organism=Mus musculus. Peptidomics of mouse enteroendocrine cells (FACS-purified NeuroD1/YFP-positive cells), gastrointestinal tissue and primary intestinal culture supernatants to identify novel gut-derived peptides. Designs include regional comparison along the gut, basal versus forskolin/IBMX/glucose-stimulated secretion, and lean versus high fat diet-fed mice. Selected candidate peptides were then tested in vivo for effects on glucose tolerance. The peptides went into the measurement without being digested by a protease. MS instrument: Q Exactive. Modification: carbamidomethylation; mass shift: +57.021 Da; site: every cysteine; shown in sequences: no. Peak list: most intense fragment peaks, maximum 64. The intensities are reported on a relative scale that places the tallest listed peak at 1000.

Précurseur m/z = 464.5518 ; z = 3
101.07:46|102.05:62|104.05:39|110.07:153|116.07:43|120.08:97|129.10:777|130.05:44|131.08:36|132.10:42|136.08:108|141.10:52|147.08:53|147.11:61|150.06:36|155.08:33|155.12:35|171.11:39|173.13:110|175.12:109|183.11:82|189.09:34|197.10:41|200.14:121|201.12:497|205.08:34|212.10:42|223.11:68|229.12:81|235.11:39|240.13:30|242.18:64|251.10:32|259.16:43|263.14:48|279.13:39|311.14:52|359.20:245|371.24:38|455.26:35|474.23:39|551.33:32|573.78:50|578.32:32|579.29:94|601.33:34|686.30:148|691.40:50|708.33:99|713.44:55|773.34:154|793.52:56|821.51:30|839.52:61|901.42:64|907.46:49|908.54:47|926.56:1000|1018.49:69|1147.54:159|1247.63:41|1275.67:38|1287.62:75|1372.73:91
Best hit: DLDFKSPDDPSR, 0.99
Calculated monoisotopic mass: 1390.6365 Da; Cleavages seen: 6 of 11; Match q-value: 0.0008; Protein's organism: Mus musculus
Assignments: 175.12: y(1) +R | 359.20: y(3) +PS | 474.23: y(4) +D | 686.30: y(6) +PD | 773.34: y(7) +S | 229.12: b(2) +DL | 201.12: a(2) | 120.08: imm. F